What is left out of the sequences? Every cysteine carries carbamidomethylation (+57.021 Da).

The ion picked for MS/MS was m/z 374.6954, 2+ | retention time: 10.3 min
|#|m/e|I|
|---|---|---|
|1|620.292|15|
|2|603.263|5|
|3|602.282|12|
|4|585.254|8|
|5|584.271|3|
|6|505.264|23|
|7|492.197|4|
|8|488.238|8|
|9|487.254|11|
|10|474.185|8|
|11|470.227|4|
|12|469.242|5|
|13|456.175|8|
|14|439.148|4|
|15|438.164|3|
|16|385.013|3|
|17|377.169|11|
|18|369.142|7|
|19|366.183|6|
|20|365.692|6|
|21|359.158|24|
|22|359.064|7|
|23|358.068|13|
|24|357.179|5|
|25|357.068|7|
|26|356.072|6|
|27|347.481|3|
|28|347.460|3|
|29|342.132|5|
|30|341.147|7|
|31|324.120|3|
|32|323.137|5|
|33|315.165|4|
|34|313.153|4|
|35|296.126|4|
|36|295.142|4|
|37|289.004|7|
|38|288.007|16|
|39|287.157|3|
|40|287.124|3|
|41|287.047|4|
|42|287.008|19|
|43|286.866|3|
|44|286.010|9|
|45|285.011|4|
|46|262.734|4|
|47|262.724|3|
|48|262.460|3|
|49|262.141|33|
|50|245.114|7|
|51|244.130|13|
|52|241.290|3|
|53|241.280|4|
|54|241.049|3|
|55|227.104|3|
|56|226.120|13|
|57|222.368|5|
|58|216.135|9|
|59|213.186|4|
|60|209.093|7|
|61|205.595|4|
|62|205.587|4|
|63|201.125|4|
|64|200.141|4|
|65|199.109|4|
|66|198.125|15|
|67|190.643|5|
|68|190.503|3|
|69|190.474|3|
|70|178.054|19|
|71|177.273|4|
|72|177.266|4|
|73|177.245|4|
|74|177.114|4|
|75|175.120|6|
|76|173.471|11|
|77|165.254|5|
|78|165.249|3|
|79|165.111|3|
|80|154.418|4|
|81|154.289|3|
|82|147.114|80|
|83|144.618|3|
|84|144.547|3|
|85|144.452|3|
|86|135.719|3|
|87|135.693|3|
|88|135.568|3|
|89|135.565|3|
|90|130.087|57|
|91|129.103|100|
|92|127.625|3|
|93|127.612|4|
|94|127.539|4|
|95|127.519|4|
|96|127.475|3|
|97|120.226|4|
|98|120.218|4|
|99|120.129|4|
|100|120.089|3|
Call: KDAGETK (good, 85%); other (speculative, 15%)
PTMs: none; Molecular formula: C30H53N9O13; Monoisotopic mass: 747.3763 Da; Backbone bonds with an ion: 4 of 6; Precursor neutral mass: 747.376 Da; Order taken from the database: G4-T6
Fragment annotation:
m/z 147.114: y1
m/z 505.264: y5
m/z 620.292: y6
m/z 244.130: b2
m/z 315.165: b3
m/z 602.282: b6
m/z 129.103: y1-H2O
m/z 130.087: y1-NH3
m/z 487.254: y5-H2O
m/z 488.238: y5-NH3
m/z 603.263: y6-NH3
m/z 226.120: b2-H2O
m/z 227.104: b2-NH3
m/z 584.271: b6-H2O
m/z 585.254: b6-NH3
m/z 216.135: a2
m/z 365.692: p-H2O 2+
m/z 366.183: p-NH3 2+
m/z 359.158: int(AGET)

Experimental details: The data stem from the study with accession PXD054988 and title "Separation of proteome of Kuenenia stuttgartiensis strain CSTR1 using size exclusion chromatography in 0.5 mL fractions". Sampled organism(s): Candidatus Kuenenia stuttgartensis. Recorded for this sample: run type: fraction series; strain: CSTR1; material: cell extract; extract: size exclusion fraction F3 (0.5 mL); fraction: F3. Digestion was done with trypsin. Fragmentation: HCD; instrument: Orbitrap Fusion.